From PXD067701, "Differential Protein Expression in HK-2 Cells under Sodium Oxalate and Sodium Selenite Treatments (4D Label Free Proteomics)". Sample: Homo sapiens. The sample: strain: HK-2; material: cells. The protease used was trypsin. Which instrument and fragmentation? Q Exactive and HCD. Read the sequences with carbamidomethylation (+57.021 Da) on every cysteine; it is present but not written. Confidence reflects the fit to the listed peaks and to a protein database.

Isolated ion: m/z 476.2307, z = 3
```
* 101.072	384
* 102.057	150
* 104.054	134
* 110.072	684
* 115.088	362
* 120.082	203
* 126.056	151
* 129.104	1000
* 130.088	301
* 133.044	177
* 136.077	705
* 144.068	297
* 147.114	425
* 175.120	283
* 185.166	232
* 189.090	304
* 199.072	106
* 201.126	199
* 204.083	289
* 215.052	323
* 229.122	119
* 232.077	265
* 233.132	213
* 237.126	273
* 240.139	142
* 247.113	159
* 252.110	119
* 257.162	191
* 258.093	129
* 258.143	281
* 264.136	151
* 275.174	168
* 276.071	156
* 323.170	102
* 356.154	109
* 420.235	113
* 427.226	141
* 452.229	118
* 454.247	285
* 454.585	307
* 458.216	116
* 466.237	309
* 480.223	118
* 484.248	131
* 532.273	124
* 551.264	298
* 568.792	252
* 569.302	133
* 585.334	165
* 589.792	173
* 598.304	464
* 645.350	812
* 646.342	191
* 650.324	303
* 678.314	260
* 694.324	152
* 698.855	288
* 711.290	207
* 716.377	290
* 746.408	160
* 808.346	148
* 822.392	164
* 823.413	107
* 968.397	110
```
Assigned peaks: 129.104 -> y1-H2O+; 645.350 -> y5+; 110.072 -> imm. H; 598.304 -> y10++; 147.114 -> y1+; 101.072 -> imm. Q; 130.088 -> y1-NH3+; 716.377 -> y6+; 204.083 -> a2+; 258.143 -> y2-NH3+; 232.077 -> b2+; 678.314 -> y11++; 711.290 -> b6+; 257.162 -> y2-H2O+; 133.044 -> imm. C(cam); 589.792 -> y10-NH3++; 275.174 -> y2+; 427.226 -> y7++; 484.248 -> y8++; 532.273 -> y9-NH3++; 480.223 -> int DLNH; 356.154 -> b6++; 323.170 -> y5++
Rank 1: ACDLNHAPCIQK (99%)
Mods: only the fixed ones
Matched intensity: 45%
Cleavages seen: 8 of 11
Source protein: Endoplasmic reticulum aminopeptidase 2 (ERAP2, Q6P179)
Precursor neutral mass: 1425.670 Da
Peptide ends: one end was not made by the enzyme